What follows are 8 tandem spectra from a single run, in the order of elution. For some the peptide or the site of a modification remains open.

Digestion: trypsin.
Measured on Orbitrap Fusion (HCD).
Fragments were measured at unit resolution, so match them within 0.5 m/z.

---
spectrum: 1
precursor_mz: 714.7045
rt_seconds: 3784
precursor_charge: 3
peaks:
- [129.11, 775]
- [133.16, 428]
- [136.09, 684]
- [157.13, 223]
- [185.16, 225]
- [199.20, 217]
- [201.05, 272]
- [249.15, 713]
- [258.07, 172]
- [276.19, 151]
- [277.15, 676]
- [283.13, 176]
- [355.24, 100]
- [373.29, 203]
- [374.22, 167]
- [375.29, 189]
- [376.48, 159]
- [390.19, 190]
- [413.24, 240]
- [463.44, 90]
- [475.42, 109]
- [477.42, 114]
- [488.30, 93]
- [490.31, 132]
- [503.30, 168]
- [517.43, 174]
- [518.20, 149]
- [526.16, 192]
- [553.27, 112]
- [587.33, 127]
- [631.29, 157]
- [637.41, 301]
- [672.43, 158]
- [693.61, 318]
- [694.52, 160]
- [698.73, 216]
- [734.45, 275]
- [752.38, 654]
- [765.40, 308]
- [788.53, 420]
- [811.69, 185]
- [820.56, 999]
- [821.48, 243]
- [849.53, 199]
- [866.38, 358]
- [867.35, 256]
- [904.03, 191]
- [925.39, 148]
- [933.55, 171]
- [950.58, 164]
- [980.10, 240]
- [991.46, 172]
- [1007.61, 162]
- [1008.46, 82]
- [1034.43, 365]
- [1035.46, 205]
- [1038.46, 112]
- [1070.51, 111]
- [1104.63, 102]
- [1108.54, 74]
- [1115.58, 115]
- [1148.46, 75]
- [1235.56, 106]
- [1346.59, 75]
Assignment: YLLLQQ[+0.9840]FSNPANPEIHEK [very weak] or YLLLQQFSNPANPEIHEK at M+1 [very weak] or YLLLQ[+0.9840]QFSNPANPEIHEK [very weak]
Assignments, assuming the first:
y1-18 129.11
imm(Y) 136.09
a2 249.15
y2-18 258.07
y2 276.19
b2 277.15
b3 390.19
y3 413.24
b4 503.30
y4 526.16
b5 631.29
y6-18 734.45
y6 752.38
y14^2+ 820.56
y7 866.38
y7 13C 867.35
y16^2+ 933.55
y9 1034.43
y9 13C 1035.46
b9 1108.54
y10 1148.46
y11 1235.56

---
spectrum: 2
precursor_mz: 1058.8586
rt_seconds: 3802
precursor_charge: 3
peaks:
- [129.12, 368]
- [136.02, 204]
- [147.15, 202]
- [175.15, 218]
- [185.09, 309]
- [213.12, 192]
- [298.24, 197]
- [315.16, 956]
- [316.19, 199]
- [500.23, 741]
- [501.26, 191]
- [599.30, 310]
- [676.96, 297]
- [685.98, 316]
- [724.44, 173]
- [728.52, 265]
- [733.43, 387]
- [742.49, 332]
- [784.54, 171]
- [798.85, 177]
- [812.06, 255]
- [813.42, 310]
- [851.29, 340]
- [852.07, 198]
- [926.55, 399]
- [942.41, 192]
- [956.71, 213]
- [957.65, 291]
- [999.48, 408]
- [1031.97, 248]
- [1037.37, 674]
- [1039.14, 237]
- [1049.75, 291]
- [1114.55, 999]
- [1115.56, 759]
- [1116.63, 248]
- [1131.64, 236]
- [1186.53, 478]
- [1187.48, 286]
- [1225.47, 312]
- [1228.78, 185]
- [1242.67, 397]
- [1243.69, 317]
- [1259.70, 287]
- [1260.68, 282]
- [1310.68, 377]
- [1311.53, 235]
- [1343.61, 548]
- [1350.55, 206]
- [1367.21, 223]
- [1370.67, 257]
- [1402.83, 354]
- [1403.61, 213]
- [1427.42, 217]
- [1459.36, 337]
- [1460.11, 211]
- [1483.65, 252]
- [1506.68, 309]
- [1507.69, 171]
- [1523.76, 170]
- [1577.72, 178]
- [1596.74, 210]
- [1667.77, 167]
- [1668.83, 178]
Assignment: KQIALTEQGAQWLEENREQVEM[+15.9949]IEER at M+1 [moderate] or KQIALTEQGAQW[+15.9949]LEENREQVEMIEER at M+1 [very weak]
Positional isomers that this scan does not fully resolve.
Assignments, assuming the first:
b2^2+ 129.12
y1 175.15
b7 784.54
b14^2+ 798.85
b24^3+ 957.65
y18^2+ 1131.64
y21^2+ 1310.68
y22^2+ 1367.21
y23^2+ 1402.83
y24^2+ 1459.36
y12 1577.72
b14 1596.74

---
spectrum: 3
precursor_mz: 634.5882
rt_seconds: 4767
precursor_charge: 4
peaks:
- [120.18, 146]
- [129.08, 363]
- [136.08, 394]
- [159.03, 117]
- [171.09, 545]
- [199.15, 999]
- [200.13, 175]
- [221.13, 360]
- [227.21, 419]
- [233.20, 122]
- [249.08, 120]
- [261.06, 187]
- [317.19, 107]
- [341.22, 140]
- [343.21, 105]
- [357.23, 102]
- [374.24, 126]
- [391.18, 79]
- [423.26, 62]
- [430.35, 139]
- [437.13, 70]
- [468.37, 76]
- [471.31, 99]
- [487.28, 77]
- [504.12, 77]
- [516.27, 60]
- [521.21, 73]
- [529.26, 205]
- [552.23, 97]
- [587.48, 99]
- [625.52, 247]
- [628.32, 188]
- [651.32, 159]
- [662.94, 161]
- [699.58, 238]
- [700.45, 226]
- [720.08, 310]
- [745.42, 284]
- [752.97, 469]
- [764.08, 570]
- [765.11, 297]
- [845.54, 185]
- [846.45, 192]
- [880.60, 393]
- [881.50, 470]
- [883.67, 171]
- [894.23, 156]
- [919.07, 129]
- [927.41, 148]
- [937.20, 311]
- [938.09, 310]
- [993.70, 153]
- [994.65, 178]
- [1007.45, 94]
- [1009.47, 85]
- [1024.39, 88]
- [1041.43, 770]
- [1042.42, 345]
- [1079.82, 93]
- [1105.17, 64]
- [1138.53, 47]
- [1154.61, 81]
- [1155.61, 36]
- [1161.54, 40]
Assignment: KLN[+0.9840]GDVAATERELQYTSEVLGLK [strong]
Assignments:
y1-18 129.08
imm(Y) 136.08
y3^2+ 159.03
y3 317.19
b3 357.23
y4 430.35
b5 or y5 529.26
b6 628.32
y7 745.42
b14^2+ 764.08
b15^2+ 845.54
y8 846.45
y15^2+ 883.67
y16^2+ 919.07
y9 1009.47

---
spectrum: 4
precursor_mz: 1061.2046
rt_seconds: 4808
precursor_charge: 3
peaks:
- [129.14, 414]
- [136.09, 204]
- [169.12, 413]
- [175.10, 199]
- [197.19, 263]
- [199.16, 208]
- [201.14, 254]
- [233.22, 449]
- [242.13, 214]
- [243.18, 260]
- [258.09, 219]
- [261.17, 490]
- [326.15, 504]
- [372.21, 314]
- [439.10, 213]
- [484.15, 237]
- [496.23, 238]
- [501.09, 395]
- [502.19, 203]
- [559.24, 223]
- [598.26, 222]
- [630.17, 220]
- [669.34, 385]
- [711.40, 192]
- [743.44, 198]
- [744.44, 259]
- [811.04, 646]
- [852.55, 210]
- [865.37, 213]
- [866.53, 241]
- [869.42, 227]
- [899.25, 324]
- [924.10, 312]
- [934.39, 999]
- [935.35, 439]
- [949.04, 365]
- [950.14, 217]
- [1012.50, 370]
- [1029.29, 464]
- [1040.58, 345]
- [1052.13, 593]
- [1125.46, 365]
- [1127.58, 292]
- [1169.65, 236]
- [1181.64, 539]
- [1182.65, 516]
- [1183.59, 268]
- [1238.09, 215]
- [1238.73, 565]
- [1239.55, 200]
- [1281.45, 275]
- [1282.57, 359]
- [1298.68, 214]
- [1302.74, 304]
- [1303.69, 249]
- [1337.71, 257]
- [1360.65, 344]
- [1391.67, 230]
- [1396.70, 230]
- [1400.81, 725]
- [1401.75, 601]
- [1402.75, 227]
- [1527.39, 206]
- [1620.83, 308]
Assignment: QGPVPVEITAVEDDHVVVDGNHMLAGQNLK [strong]
Assignments:
y1-18 129.14
y2-18 242.13
y2-17 243.18
y7^2+ 372.21
y4-18 484.15
y5 559.24
y6 630.17
y7 743.44
y16^2+ 866.53
y17^2+ 924.10
b20^2+ 1029.29
y10 1125.46
y22^2+ 1181.64
y23^2+ 1238.09
y24^2+ 1302.74
y26-18^2+ 1391.67
y13 1396.70
y26^2+ 1400.81
y29^2+ 1527.39

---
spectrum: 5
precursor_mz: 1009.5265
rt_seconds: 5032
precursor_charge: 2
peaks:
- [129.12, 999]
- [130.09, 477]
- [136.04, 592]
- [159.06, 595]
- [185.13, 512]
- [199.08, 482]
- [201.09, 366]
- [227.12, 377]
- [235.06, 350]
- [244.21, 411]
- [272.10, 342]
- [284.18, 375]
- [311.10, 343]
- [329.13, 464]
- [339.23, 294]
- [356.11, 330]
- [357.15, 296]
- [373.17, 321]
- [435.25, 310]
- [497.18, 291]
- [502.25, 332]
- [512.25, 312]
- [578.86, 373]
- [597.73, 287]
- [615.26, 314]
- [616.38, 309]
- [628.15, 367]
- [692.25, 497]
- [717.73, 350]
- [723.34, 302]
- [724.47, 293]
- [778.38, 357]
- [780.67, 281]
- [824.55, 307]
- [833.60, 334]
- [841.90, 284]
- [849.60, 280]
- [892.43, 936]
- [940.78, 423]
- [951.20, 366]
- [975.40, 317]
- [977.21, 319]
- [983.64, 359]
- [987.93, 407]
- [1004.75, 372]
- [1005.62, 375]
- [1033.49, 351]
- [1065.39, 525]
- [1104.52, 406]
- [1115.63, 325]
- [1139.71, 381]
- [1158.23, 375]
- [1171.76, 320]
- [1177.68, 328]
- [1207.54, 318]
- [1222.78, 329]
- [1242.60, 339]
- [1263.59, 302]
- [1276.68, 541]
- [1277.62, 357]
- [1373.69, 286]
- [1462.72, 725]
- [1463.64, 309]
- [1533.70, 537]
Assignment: GVSLQAN[+0.9840]AGDVISIIGSSGSGK [strong]
Assignments:
a2 or y1-18 129.12
b3 244.21
b4-18 339.23
y5 435.25
y8 692.25
y10 892.43
y11 1005.62
y12 1104.52
y14 1276.68
y14 13C 1277.62
y16 1462.72
y16 13C 1463.64
y17 1533.70

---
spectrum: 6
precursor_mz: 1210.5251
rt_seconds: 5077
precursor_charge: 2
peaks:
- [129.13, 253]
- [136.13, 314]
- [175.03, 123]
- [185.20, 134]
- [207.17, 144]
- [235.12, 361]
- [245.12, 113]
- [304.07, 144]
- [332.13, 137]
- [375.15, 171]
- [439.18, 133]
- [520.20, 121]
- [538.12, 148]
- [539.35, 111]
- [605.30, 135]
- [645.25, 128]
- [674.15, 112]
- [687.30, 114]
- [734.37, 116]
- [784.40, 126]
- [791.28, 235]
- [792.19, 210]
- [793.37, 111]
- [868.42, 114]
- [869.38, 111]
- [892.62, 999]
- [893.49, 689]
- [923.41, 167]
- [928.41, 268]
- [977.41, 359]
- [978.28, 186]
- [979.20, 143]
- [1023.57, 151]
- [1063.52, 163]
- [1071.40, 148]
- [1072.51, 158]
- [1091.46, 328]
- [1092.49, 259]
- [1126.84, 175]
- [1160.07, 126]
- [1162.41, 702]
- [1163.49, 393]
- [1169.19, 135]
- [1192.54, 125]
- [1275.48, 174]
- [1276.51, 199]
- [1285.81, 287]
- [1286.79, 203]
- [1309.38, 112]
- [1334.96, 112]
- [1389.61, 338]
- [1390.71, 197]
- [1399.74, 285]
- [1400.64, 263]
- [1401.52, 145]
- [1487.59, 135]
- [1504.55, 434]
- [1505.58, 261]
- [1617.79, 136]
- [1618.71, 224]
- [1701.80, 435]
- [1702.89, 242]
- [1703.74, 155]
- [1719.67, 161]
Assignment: YAMGDYTLDNLAN[+0.9840]GEWREATE [strong] or YAMGDYTLDN[+0.9840]LANGEWREATE [very weak]
Positional isomers that this scan does not fully resolve.
Assignments, assuming the first:
a2 207.17
b2 235.12
b5-18 520.20
b5 538.12
y5 605.30
b7-18 784.40
y6 791.28
y8 977.41
y8 13C 978.28
y9 1092.49
y10 1163.49
y11 1276.51
y13-18 1487.59
y14 1618.71
y15-18 1701.80
y15-18 13C 1702.89
y15 1719.67

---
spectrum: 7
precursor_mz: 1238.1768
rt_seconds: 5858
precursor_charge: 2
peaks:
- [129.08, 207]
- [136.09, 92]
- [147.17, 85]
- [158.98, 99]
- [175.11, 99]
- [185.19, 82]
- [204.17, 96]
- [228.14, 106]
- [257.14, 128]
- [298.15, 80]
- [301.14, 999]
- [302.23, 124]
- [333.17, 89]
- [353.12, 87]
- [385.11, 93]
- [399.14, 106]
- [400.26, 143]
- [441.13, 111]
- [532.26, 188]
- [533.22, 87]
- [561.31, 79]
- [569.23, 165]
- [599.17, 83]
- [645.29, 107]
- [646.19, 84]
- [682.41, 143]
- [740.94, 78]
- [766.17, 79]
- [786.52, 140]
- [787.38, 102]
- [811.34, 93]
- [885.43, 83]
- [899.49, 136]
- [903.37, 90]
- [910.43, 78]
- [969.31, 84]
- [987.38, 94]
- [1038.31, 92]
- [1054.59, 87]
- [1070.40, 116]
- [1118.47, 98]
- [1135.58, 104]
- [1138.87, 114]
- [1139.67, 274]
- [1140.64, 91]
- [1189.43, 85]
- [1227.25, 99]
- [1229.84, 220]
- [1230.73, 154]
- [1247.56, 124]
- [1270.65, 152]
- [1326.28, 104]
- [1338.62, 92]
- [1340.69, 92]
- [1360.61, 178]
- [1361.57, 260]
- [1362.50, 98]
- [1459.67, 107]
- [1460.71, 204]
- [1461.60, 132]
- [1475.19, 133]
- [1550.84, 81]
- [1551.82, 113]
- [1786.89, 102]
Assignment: AIQQQIENPLAQ[+0.9840]QILSGELVPGK [strong] or AIQQQIENPLAQQ[+0.9840]ILSGELVPGK [very weak]
Positional isomers that this scan does not fully resolve.
Assignments, assuming the first:
y1-18 129.08
y1 147.17
b2 185.19
y2 204.17
y3 301.14
y4 400.26
b4 441.13
b5 569.23
b6 682.41
y8 786.52
b7 811.34
y9 899.49
b10-17 1118.47
b10 1135.58
y11 1140.64
y13 1340.69
y15 1550.84

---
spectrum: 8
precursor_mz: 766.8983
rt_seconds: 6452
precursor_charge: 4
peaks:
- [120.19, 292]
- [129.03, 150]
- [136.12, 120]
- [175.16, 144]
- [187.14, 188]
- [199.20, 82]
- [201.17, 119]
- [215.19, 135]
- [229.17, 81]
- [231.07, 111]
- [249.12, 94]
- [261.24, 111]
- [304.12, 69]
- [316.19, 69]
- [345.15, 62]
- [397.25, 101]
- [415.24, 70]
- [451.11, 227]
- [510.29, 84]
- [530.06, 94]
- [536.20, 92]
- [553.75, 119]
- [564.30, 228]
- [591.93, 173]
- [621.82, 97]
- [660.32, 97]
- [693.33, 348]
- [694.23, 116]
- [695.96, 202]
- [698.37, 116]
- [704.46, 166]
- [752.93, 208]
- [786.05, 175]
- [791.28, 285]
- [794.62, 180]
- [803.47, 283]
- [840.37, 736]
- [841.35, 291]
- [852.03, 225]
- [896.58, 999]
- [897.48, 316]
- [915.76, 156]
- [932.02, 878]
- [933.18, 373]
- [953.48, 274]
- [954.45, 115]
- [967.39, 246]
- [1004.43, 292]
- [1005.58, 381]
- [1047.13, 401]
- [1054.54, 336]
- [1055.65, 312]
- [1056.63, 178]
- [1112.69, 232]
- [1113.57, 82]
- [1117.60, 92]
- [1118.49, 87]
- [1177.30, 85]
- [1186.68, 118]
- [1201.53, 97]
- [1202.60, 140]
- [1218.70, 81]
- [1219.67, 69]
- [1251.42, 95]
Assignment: RLYNDK[+43.0058]VIAGFAGGTADAFTLFELFER [weak] or [+43.0058]-RLYNDKVIAGFAGGTADAFTLFELFER [very weak]
Positional isomers that this scan does not fully resolve.
Assignments, assuming the first:
imm(F) 120.19
a1 129.03
imm(Y) 136.12
y1 175.16
y2 304.12
b3-18 415.24
y3 451.11
y4 564.30
y5 693.33
y5 13C 694.23
y6 840.37
y6 13C 841.35
b17^2+ 896.58
y7 953.48
y7 13C 954.45
y8 1054.54
b22^2+ 1186.68
y9 1201.53
y22^2+ 1202.60